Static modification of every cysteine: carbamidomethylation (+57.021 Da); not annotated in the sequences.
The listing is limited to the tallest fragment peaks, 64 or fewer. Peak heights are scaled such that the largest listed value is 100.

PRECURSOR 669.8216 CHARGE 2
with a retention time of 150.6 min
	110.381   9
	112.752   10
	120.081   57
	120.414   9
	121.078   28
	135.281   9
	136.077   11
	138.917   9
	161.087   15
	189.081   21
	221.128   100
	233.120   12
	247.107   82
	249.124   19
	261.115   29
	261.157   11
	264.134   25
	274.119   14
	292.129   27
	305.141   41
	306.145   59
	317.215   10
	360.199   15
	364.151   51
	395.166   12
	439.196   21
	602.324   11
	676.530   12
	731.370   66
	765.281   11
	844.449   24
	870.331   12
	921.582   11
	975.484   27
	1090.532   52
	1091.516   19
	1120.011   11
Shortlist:
- TFDMIEEIANR (confidence 99%)
Matched intensity: 44%; Bond coverage: 6 of 10; Observed mass: 1337.629 Da; Residues whose order the peaks leave open: T1-F2, E7-I8, A9-R11
Ions assigned:
	110.381   9 = unknown
	112.752   10 = unknown
	120.081   57 = imm F
	120.414   9 = unknown
	121.078   28 = unknown
	135.281   9 = unknown
	136.077   11 = unknown
	138.917   9 = unknown
	161.087   15 = unknown
	189.081   21 = unknown
	221.128   100 = a2
	233.120   12 = unknown
	247.107   82 = unknown
	249.124   19 = b2
	261.115   29 = unknown
	261.157   11 = unknown
	264.134   25 = unknown
	274.119   14 = unknown
	292.129   27 = unknown
	305.141   41 = unknown
	306.145   59 = unknown
	317.215   10 = unknown
	360.199   15 = y3
	364.151   51 = b3
	395.166   12 = unknown
	439.196   21 = unknown
	602.324   11 = y5
	676.530   12 = unknown
	731.370   66 = y6
	765.281   11 = unknown
	844.449   24 = y7
	870.331   12 = unknown
	921.582   11 = unknown
	975.484   27 = y8
	1090.532   52 = y9
	1091.516   19 = unknown
	1120.011   11 = unknown

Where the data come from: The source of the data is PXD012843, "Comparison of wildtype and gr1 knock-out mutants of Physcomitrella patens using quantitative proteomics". The sample analysed here came from Physcomitrium patens. 15N metabolic labelling of protonema, mill homogenisation, SDS extraction, FASP tryptic digestion; nanoLC C18 50 cm gradient on Q Exactive Plus, positive mode, top-12 HCD data-dependent acquisition. Proteolysis: trypsin. Acquired with HCD fragmentation.